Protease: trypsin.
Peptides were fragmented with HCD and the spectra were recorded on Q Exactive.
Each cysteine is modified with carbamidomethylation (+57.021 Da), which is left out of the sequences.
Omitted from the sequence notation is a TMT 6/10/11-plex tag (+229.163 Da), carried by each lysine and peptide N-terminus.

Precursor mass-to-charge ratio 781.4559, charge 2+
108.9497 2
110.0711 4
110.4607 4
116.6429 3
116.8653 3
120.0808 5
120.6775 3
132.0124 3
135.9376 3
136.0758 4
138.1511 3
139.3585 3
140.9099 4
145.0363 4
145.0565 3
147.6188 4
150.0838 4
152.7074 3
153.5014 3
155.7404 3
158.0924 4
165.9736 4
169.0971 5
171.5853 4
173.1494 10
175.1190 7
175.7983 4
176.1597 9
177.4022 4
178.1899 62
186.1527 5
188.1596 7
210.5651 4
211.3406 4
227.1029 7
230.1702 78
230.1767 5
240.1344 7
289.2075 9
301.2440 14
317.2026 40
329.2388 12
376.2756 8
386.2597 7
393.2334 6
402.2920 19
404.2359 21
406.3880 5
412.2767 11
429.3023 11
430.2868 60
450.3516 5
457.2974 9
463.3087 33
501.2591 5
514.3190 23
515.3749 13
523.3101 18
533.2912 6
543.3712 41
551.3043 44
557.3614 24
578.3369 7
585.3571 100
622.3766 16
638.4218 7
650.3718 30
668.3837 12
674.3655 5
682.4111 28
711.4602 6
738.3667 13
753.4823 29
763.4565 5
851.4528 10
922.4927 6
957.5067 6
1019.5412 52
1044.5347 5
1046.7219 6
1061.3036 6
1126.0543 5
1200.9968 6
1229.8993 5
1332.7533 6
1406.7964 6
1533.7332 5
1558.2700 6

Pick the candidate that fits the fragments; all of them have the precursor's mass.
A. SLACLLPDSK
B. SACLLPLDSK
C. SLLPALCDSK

SLLPALCDSK, option C. Ion types: b and y; matched: 5 for A, 4 for B and 11 for C.

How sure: confident
Interpreted peaks: y1 +K 376.2756; y2 +S 463.3087; y3 +D 578.3369; y4 +C 738.3667; y5 +L 851.4528; y6 +A 922.4927; y7 +P 1019.5412; b1 +S 317.2026; b2 +L 430.2868; b3 +L 543.3712; b5 +PA 711.4602; b2-H2O 412.2767; a1 289.2075; a2 402.2920; a3 515.3749; intact tag 230.1702